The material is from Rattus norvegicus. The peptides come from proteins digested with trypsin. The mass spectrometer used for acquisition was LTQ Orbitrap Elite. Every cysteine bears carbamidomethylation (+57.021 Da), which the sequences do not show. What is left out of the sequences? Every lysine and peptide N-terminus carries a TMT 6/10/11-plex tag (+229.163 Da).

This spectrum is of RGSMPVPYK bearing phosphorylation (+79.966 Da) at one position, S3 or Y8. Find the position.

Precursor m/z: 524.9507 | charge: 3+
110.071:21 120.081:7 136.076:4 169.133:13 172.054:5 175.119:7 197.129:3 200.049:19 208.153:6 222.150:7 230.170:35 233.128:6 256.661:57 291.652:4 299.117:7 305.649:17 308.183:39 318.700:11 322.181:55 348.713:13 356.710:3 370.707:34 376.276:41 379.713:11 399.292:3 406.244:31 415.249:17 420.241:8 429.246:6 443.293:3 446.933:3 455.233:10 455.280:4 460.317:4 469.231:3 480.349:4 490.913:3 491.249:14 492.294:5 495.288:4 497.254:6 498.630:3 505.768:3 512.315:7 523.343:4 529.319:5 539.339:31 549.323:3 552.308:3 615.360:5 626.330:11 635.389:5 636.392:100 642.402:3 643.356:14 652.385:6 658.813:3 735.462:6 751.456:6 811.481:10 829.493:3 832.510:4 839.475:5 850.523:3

Ion(s) b3++ at 305.649, y2 at 539.339 and y3 at 636.392: match for S3, no match for Y8. The modification lies on S3, hence RGS(ph)MPVPYK.

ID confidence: almost certain, 99%
Peak annotations: Imm-Y 136.076 | internal PV-CO 169.133 | internal PV 197.129 | b2++ 222.150 | tag ion 230.170 | b3-H3PO4++ 256.661 | b3++ 305.649 | y3++ 318.700 | b4-H3PO4++ 322.181 | b5-H3PO4++ 370.707 | y1 376.276 | b6-H3PO4++ 420.241 | b2 443.293 | b6++ 469.231 | precursor-H3PO4+++ 492.294 | b3-H3PO4 512.315 | y2 539.339 | y3 636.392 | b4-H3PO4 643.356 | y4 735.462 | y5 832.510 | b6-H3PO4 839.475